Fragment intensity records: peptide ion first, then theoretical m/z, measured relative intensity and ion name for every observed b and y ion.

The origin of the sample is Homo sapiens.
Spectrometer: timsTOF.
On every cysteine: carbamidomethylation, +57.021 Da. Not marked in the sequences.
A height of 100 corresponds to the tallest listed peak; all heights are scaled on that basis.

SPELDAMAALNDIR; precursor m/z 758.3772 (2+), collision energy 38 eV
#1 288.203 : 28 (y2)
#2 314.135 : 21 (b3)
#3 427.219 : 36 (b4)
#4 517.273 : 29 (y4)
#5 542.246 : 100 (b5)
#6 613.283 : 29 (b6)
#7 630.357 : 79 (y5)
#8 701.394 : 15 (y6)
#9 744.323 : 25 (b7)
#10 772.431 : 58 (y7)
#11 815.360 : 25 (b8)
#12 903.472 : 29 (y8)
#13 974.509 : 36 (y9)
#14 999.482 : 23 (b10)
#15 1089.536 : 16 (y10)
#16 1202.620 : 20 (y11)
#17 1331.662 : 4 (y12)
#18 1341.635 : 44 (b13)

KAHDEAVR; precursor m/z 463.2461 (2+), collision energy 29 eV
#1 337.198 : 71 (b3)
#2 345.224 : 23 (y3)
#3 452.225 : 48 (b4)
#4 474.267 : 100 (y4)
#5 589.294 : 82 (y5)
#6 652.305 : 33 (b6)
#7 726.353 : 51 (y6)
#8 751.373 : 47 (b7)
#9 797.390 : 53 (y7)

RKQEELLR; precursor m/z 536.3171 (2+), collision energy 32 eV
#1 401.287 : 70 (y3)
#2 413.262 : 29 (b3)
#3 530.330 : 43 (y4)
#4 542.305 : 37 (b4)
#5 659.372 : 83 (y5)
#6 671.347 : 100 (b5)
#7 787.431 : 33 (y6)
#8 897.515 : 56 (b7)
#9 915.526 : 50 (y7)